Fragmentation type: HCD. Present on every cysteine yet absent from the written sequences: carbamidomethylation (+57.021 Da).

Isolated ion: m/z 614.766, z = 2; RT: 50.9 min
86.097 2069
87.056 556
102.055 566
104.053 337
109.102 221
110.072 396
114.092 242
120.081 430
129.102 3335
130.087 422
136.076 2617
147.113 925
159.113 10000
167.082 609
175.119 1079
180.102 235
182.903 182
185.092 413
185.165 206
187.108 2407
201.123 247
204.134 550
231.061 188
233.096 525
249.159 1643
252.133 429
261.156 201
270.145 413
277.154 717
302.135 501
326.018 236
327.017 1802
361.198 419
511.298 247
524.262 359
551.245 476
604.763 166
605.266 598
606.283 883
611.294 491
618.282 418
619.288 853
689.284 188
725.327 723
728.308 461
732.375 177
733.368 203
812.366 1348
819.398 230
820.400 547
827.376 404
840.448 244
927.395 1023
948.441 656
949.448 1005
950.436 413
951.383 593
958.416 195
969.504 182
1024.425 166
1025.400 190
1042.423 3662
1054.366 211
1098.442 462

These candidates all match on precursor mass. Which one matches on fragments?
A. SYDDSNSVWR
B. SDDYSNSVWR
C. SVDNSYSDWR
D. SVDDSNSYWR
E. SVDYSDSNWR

Option D. Ion matches (b and y): 2 for A, 2 for B, 6 for C, 9 for D and 6 for E.

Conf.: 99%
Matched peaks: 87.056 immonium N, 136.076 immonium Y, 159.113 a2, 175.119 y1, 187.108 b2, 231.061 internal DD, 302.135 b3, 361.198 y2, 524.262 y3, 611.294 y4, 812.366 y6, 927.395 y7, 1025.400 y8-NH3, 1042.423 y8